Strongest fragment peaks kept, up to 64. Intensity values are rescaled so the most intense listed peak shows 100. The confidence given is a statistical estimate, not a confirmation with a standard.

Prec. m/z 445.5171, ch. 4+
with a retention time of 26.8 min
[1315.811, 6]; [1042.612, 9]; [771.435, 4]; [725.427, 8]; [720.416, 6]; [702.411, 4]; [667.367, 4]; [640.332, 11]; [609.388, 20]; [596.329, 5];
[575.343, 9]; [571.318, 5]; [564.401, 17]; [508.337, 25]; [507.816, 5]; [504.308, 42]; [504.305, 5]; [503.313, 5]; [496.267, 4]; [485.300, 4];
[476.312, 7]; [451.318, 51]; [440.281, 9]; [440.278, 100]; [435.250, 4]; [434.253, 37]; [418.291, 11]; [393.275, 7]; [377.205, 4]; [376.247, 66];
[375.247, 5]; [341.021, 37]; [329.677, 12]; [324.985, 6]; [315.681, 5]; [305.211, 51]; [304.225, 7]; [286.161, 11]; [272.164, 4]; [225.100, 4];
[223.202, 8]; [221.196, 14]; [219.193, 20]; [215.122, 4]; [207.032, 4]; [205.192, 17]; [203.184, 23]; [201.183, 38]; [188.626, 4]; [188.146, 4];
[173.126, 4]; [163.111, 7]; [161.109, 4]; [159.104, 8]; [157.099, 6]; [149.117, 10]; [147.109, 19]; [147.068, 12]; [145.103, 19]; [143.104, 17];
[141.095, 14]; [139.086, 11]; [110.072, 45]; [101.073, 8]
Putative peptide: [iTRAQ8plex]-AQPAAILPC[Methylthio]LK[iTRAQ8plex]
Conf.: 90%
Other possibilities: -
Molecular formula: C66[13C]14H139N19[15N]2O19S2
Theoretical neutral mass: 1778.0408 Da
Mass error: -0.8 ppm
Matched intensity: 26%
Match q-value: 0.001
Residues the ladder does not order: P3-C9
Peak identities: cleaved tag (305.211) | b1 (376.247) | y1 (451.318) | a2 (476.312) | b2 (504.308) | y2 (564.401) | y10(2+) (702.411) | b5-H2O (725.427)

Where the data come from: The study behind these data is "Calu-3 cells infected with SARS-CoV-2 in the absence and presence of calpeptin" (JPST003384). This sample is of Homo sapiens origin. Sample conditions: strain: Calu-3; material: cells. Enzymatic digestion was performed using trypsin. MS/MS acquired on TripleTOF 5600.